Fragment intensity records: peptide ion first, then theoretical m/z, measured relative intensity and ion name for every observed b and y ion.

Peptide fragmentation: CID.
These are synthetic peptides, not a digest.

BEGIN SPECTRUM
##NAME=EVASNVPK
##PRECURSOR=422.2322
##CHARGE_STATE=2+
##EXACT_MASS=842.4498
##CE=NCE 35
147.113 : 7.1 y(1)
229.118 : 7.1 b(2)
244.166 : 100.0 y(2)
272.658 : 2.0 y(5)++
300.155 : 2.0 b(3)
308.177 : 30.3 y(6)++
343.234 : 37.4 y(3)
357.711 : 1.0 y(7)++
387.187 : 1.0 b(4)
457.277 : 21.2 y(4)
501.230 : 1.0 b(5)
544.309 : 41.4 y(5)
600.299 : 3.0 b(6)
615.346 : 39.4 y(6)
END SPECTRUM

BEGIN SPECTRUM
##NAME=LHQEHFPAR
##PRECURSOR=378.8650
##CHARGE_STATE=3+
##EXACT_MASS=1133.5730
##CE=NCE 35
172.108 : 5.0 y(3)++
175.119 : 4.0 y(1)
246.156 : 17.0 y(2)
251.150 : 27.0 b(2)
314.172 : 9.0 y(5)++
323.159 : 35.0 b(5)++
343.209 : 100.0 y(3)
396.693 : 47.0 b(6)++
442.722 : 23.0 y(7)++
480.738 : 2.0 b(8)++
490.277 : 22.0 y(4)
508.251 : 2.0 b(4)
511.252 : 30.0 y(8)++
627.336 : 3.0 y(5)
645.310 : 26.0 b(5)
792.379 : 1.0 b(6)
END SPECTRUM

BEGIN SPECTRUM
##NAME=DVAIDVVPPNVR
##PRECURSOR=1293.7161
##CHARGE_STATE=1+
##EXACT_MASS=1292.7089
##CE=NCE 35
485.283 : 2.0 y(4)
582.336 : 21.0 y(5)
613.319 : 2.0 b(6)
681.404 : 5.0 y(6)
780.473 : 88.0 y(7)
895.500 : 6.0 y(8)
1008.584 : 2.0 y(9)
1020.536 : 1.0 b(10)
1079.621 : 6.0 y(10)
1119.604 : 2.0 b(11)
1178.689 : 100.0 y(11)
END SPECTRUM

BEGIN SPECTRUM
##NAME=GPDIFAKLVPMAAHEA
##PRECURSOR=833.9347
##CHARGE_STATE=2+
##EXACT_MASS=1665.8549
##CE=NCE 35
356.156 : 3.0 y(3)
427.194 : 2.0 y(4)
469.742 : 2.0 y(9)++
498.231 : 2.0 y(5)
519.803 : 100.0 b(10)++
530.261 : 2.0 b(5)
585.323 : 2.0 b(11)++
601.298 : 2.0 b(6)
642.842 : 2.0 y(12)++
699.384 : 6.0 y(13)++
724.890 : 12.0 b(14)++
726.324 : 28.0 y(7)
729.393 : 41.0 b(7)
756.898 : 2.0 y(14)++
789.411 : 24.0 b(15)++
825.392 : 5.0 y(8)
842.477 : 3.0 b(8)
938.476 : 6.0 y(9)
941.545 : 25.0 b(9)
1066.571 : 4.0 y(10)
1137.609 : 3.0 y(11)
1169.639 : 1.0 b(11)
1240.676 : 2.0 b(12)
1284.677 : 3.0 y(12)
1311.713 : 6.0 b(13)
1448.772 : 2.0 b(14)
END SPECTRUM

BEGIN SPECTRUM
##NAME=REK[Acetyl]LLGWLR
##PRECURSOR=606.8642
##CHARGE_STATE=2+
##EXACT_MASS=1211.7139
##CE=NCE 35
175.119 : 17.0 y(1)
286.151 : 9.0 b(2)
288.203 : 7.0 y(2)
370.227 : 2.0 b(6)++
379.240 : 2.0 y(6)++
456.257 : 10.0 b(3)
463.266 : 8.0 b(7)++
464.292 : 2.0 y(7)++
474.282 : 6.0 y(3)
519.808 : 3.0 b(8)++
531.304 : 19.0 y(4)
569.341 : 24.0 b(4)
644.388 : 16.0 y(5)
682.425 : 44.0 b(5)
739.446 : 53.0 b(6)
757.472 : 19.0 y(6)
925.525 : 74.0 b(7)
927.577 : 41.0 y(7)
1038.609 : 100.0 b(8)
1056.620 : 44.0 y(8)
END SPECTRUM

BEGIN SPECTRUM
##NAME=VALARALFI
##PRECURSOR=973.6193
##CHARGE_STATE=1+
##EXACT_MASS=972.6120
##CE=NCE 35
284.197 : 4.0 b(3)
355.234 : 11.0 b(4)
463.292 : 4.0 y(4)
511.335 : 71.0 b(5)
582.372 : 21.0 b(6)
619.393 : 11.0 y(5)
690.430 : 13.0 y(6)
695.456 : 31.0 b(7)
803.514 : 9.0 y(7)
842.525 : 100.0 b(8)
874.551 : 3.0 y(8)
END SPECTRUM

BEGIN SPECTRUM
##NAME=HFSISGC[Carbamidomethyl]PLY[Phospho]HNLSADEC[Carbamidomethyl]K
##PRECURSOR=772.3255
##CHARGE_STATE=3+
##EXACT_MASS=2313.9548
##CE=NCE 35
243.129 : 3.0 b(4)++
276.110 : 8.0 y(4)++
285.135 : 33.0 b(2)
286.645 : 2.0 b(5)++
307.143 : 16.0 y(2)
311.629 : 4.0 y(5)++
315.156 : 19.0 b(6)++
355.145 : 6.0 y(6)++
372.167 : 6.0 b(3)
395.171 : 3.0 b(7)++
411.687 : 5.0 y(7)++
436.186 : 12.0 y(3)
443.697 : 9.0 b(8)++
485.251 : 6.0 b(4)
500.239 : 10.0 b(9)++
537.238 : 11.0 y(9)++
551.213 : 11.0 y(4)
572.283 : 9.0 b(5)
622.250 : 10.0 y(5)
629.304 : 6.0 b(6)
658.753 : 28.0 y(10)++
690.284 : 21.0 b(11)++
709.282 : 37.0 y(6)
715.294 : 26.0 y(11)++
747.305 : 37.0 b(12)++
763.821 : 49.0 y(12)++
789.335 : 18.0 b(7)
803.847 : 15.0 b(13)++
822.366 : 11.0 y(7)
843.836 : 7.0 y(13)++
847.363 : 6.0 b(14)++
872.347 : 20.0 y(14)++
882.882 : 10.0 b(15)++
886.388 : 7.0 b(8)
915.863 : 42.0 y(15)++
936.409 : 20.0 y(8)
940.395 : 43.0 b(16)++
972.405 : 22.0 y(16)++
999.472 : 13.0 b(9)
1004.917 : 20.0 b(17)++
1015.921 : 100.0 y(17)++
1073.468 : 22.0 y(9)
1084.932 : 16.0 b(18)++
1089.455 : 69.0 y(18)++
1242.501 : 9.0 b(10)
1316.498 : 4.0 y(10)
1379.560 : 4.0 b(11)
1429.582 : 2.0 y(11)
1493.603 : 1.0 b(12)
1526.635 : 5.0 y(12)
END SPECTRUM